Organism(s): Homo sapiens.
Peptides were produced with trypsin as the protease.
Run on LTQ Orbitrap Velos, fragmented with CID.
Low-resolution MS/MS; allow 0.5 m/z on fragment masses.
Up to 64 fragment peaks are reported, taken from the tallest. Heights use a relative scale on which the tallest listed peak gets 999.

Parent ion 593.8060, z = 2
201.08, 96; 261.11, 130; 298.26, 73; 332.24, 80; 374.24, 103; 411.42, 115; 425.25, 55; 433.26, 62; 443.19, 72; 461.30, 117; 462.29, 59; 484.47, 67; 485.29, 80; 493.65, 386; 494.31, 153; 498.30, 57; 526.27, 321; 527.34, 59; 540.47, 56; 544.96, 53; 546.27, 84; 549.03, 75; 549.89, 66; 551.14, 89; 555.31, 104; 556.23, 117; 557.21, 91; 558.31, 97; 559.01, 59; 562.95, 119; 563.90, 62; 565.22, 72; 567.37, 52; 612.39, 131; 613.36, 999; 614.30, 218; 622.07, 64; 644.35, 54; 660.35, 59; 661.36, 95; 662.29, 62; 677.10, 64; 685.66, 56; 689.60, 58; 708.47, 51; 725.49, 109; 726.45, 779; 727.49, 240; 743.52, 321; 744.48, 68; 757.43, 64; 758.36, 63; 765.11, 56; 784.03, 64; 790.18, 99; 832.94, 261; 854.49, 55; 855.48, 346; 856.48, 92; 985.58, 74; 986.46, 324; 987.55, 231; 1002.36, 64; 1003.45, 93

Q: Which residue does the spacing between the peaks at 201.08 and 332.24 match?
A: The distance between the peaks is 131.16, which fits the residue mass of methionine (M), 131.04.

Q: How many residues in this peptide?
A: 10 amino acid residues.

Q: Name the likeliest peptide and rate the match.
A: AEMELSDLIR[Label:13C(6)15N(4)]
Conf.: 99%

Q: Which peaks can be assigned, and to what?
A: 201.08 is b2, 298.26 is y2, 332.24 is b3, 411.42 is y3, 433.26 is a4, 443.19 is b4-H2O, 461.30 is b4, 493.65 is y8 2+, 526.27 is y4, 527.34 is y4 isotope, 546.27 is a5, 556.23 is b5-H2O, 558.31 is y9 2+, 613.36 is y5, 614.30 is y5 isotope, 661.36 is b6, 708.47 is y6-H2O, 726.45 is y6, 727.49 is y6 isotope, 855.48 is y7, 856.48 is y7 isotope, 986.46 is y8, 987.55 is y8 isotope, 1002.36 is b9